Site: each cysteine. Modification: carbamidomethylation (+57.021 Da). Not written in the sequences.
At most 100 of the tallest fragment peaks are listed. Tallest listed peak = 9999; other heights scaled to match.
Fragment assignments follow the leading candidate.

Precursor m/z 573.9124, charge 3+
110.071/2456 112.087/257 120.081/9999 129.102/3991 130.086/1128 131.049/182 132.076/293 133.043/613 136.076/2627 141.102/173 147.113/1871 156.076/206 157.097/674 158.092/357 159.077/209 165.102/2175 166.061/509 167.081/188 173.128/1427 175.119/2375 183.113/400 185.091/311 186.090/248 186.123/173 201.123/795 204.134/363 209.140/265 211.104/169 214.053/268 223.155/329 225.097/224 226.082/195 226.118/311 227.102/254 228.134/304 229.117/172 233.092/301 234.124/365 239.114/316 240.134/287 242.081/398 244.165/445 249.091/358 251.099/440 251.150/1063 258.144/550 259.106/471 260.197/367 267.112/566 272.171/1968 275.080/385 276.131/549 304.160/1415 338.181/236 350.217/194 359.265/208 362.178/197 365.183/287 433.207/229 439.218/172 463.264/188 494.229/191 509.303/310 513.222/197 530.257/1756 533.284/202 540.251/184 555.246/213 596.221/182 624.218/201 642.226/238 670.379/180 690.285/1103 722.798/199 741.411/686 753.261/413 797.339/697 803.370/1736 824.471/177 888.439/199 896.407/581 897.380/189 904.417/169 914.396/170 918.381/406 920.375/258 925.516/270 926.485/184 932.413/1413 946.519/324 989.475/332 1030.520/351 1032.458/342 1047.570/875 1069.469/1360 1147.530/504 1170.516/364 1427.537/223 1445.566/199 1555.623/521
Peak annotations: [(110.071, "imm H"), (112.087, "imm R-NH3"), (120.081, "imm F"), (133.043, "imm C(cam)"), (158.092, "y1-NH3+"), (175.119, "y1+"), (227.102, "internal PE"), (239.114, "internal TH"), (259.106, "b2-NH3+"), (275.080, "internal NC"), (276.131, "b2+"), (304.160, "y2+"), (362.178, "a3+"), (433.207, "y3+"), (530.257, "y4+"), (690.285, "y5+"), (722.798, "y11++"), (803.370, "y6+"), (914.396, "y7-H2O+"), (932.413, "y7+"), (1069.469, "y8+"), (1170.516, "y9+"), (1555.623, "y12-NH3+")]
Possible peptides:
- FQNCTHELCPEER (99%)
Theoretical neutral mass: 1718.7141 Da
Explained intensity: 43%
Cleavages seen: 10 of 12
Precursor neutral mass: 1718.715 Da
Cleavage: one end was not made by the enzyme

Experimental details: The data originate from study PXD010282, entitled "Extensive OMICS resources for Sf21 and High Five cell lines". Species listed for the study: Spodoptera frugiperda and Trichoplusia ni. Sample conditions: strain: Sf21; material: cells; extract: tryptic peptides, high pH reversed-phase prefractionated; method: MaxQuant Andromeda peak list, HCD FTMS. The enzyme used for digestion was trypsin. The peak lists were processed by MaxQuant, which moves fragments of known charge to their 1+ m/z.